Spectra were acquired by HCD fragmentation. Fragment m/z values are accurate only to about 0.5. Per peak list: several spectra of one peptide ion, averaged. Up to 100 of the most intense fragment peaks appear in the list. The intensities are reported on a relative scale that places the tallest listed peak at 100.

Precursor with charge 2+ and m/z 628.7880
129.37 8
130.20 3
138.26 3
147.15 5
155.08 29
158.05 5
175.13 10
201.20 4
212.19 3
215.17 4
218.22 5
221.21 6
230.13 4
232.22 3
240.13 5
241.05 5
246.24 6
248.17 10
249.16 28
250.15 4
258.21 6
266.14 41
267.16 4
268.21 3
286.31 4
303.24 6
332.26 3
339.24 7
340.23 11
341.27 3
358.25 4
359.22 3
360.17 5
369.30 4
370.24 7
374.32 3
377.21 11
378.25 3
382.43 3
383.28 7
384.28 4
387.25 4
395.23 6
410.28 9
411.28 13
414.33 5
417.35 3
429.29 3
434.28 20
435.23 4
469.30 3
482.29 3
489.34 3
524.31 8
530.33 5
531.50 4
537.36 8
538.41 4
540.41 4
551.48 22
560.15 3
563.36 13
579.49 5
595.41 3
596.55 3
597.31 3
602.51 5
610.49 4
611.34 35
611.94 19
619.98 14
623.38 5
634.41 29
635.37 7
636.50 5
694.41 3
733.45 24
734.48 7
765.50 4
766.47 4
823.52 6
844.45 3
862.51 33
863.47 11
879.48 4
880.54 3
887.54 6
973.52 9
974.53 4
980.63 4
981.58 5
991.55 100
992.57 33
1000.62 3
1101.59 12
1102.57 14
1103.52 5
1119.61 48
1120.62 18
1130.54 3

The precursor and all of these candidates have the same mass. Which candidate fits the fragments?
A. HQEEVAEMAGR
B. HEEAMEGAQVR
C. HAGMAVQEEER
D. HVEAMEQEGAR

A, HQEEVAEMAGR.

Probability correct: 99%
Fragment annotation: y1 at 175.13, y2 at 232.22, y3 at 303.24, y4 at 434.28, y5 at 563.36, y6 at 634.41, y7 at 733.45, y8 at 862.51, y9 at 991.55, y10 at 1119.61, b2 at 266.14, b3 at 395.23, b4 at 524.31, b5 at 623.38, b6 at 694.41, b7 at 823.52, y2-NH3 at 215.17, y8-H2O at 844.45, y9-H2O at 973.52, y10-H2O at 1101.59, y10-NH3 at 1102.57, y10-H2O++ at 551.48, b2-H2O at 248.17, b2-NH3 at 249.16, b3-H2O at 377.21, a5 at 595.41, prec-H2O++ at 619.98, y4 iso1 at 435.23, y6 iso1 at 635.37, y7 iso1 at 734.48, y8 iso1 at 863.47, y9 iso1 at 992.57, y10-NH3 iso1 at 1103.52, y10 iso1 at 1120.62